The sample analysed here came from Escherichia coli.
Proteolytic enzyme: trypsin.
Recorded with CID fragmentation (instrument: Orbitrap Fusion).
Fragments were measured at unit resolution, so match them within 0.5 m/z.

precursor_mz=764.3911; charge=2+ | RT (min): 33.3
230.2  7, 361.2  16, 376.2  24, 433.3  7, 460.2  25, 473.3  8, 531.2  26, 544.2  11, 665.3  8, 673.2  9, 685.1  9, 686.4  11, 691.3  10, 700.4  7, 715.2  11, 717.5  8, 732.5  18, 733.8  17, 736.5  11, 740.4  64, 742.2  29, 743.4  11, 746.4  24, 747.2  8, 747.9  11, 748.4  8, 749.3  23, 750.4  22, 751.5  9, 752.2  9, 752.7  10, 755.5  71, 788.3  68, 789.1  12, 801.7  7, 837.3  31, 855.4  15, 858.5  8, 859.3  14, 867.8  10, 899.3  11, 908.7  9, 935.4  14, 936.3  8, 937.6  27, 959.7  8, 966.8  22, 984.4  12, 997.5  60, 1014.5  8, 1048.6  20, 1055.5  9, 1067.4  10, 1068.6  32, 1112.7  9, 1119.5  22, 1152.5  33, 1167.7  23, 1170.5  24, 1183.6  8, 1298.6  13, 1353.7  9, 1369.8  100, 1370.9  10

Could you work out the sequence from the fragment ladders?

The precursor appears at m/z 764.3911 with charge 2+; its neutral mass is 1526.768 Da.

y ions read from the C-terminal end; the starting point is water plus a proton (19.018):
y 740.4: +721.4 = an unread stretch
y 855.4: +115.0 = D
y 984.4: +129.0 = E
y 1170.5: +186.1 = possibly W, or A + D, or E + G, or S + V
Intact peptide (MH+) less the final y ion: 357.3 = Q with the terminal +229.16

b series, read from the N-terminus, starting from a proton (1.007):
b 544.2: +543.2 = possibly Q + W, after taking off the terminal +229.16
b 788.3: +244.1 = possibly D + E, or F + P, or L/I + M, or M(+15.99) + P
b 935.4: +147.1 = F
b 1048.6: +113.2 = L/I
b 1119.5: +70.9 = A
b 1353.7: +234.2 = possibly A + Y, or F + S, or H + P, or M(+15.99) + S
From the end of the b ladder to the whole peptide (MH+, less water): 156.1 = R

That gives (+229.16)-Q{186.1}EDFLA{234.2}R; these steps do not settle the rest. L is written for L/I.

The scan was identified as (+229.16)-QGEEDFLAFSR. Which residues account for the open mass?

The gap of 186.1 is GE, calculated 186.064.
The gap of 234.2 is FS, calculated 234.100.
Total: 1526.757 Da calculated, 1526.768 Da from the precursor.

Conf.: secure
Marked peaks:
  544.2 b3
  740.4 y6
  755.5 precursor-H2O++
  788.3 b5
  855.4 y7
  935.4 b6
  936.3 b6 M+1
  984.4 y8
  1048.6 b7
  1119.5 b8
  1170.5 y10
  1353.7 b10